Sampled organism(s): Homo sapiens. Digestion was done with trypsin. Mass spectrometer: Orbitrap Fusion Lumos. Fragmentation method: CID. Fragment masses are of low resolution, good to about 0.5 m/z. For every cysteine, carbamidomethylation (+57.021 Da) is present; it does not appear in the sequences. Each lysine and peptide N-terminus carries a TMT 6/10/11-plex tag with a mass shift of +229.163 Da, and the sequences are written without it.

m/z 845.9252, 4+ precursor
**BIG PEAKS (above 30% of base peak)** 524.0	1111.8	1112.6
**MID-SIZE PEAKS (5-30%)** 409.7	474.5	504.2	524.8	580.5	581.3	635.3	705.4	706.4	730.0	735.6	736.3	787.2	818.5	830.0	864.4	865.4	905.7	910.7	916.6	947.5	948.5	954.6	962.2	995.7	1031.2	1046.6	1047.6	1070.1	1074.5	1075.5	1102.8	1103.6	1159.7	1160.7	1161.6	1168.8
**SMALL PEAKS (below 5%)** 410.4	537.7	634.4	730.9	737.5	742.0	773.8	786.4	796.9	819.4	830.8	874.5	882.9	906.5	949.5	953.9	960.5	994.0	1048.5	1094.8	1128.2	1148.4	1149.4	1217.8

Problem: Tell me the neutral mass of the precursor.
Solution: Taking the proton mass 1.00728 off the m/z and then multiplying by 4 gives 3379.672 Da.

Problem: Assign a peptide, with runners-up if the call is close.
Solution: AFADALEVIPMALSENSGM[+15.9949]NPIQTMTEVR - fairly confident

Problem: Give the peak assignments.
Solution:
mz,ion
474.5,b7^2+
504.2,y4
524.0,b8^2+
580.5,b9^2+
634.4,b4
635.3,y5
705.4,b5
706.4,b5 iso1
736.3,y6
737.5,y6 iso1
818.5,b6
819.4,b6 iso1
830.0,b14^2+
864.4,y7
865.4,y7 iso1
947.5,b7
948.5,b7 iso1
960.5,y8-NH3
1046.6,b8
1047.6,b8 iso1
1074.5,y9
1111.8,y20^2+
1159.7,b9
1160.7,b9 iso1

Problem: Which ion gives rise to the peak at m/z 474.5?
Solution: m/z: 474.5 | Ion: b7^2+ | Description: the first 7 residues (AFADALE), charge 2+

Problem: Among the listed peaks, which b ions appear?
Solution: b4, b5, b6, b7, b8, b9 and b14.

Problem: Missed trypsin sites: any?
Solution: No.